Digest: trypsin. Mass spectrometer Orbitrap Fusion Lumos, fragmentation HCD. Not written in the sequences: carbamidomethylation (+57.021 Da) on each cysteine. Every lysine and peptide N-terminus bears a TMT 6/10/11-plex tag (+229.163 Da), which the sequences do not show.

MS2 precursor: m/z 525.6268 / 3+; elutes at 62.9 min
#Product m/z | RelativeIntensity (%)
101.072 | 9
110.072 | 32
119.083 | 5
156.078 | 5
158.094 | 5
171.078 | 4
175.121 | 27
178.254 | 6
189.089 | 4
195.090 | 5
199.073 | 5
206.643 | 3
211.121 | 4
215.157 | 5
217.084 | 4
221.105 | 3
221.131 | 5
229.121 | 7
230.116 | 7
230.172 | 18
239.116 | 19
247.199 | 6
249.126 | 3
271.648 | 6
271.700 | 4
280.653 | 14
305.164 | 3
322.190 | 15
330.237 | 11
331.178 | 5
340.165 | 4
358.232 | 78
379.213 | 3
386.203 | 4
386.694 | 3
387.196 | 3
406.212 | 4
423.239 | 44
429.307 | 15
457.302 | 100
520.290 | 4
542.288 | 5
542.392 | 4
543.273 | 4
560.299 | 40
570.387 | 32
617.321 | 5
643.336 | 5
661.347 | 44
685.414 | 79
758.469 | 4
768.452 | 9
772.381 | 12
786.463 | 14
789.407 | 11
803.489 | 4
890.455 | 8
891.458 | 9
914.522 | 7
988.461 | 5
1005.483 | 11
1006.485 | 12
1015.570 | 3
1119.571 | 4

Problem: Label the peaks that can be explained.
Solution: 175.121 = y1+, 322.190 = y2+, 423.239 = y3+, 560.299 = y4+, 280.653 = y4++, 661.347 = y5+, 331.178 = y5++, 789.407 = y6+, 890.455 = y7+, 1005.483 = y8+, 358.232 = b1+, 457.302 = b2+, 570.387 = b3+, 685.414 = b4+, 786.463 = b5+, 914.522 = b6+, 1015.570 = b7+, 158.094 = y1-NH3+, 305.164 = y2-NH3+, 406.212 = y3-NH3+, 542.288 = y4-H2O+, 543.273 = y4-NH3+, 271.648 = y4-H2O++, 643.336 = y5-H2O+, 772.381 = y6-NH3+, 386.203 = y6-H2O++, 386.694 = y6-NH3++, 988.461 = y8-NH3+, 768.452 = b5-H2O+, 330.237 = a1+, 429.307 = a2+, 542.392 = a3+, 758.469 = a5+, 189.089 = int(DT-CO), 199.073 = int(DT-H2O), 211.121 = int(TH-CO), 217.084 = int(DT), 221.105 = int(TH-H2O), 221.131 = int(TF-CO), 229.121 = int(ID), 230.116 = int(TQ), 239.116 = int(TH), 249.126 = int(TF), 340.165 = int(THT), 101.072 = immonium Q, 110.072 = immonium H, 230.172 = whole tag, 891.458 = y7+ 13C, 1006.485 = y8+ 13C

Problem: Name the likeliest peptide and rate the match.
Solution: QVIDTQTHTFR (99%)

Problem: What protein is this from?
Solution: Transcriptional regulator, XRE family (Dhaf_2097, B8FRZ5), residues 350 to 360.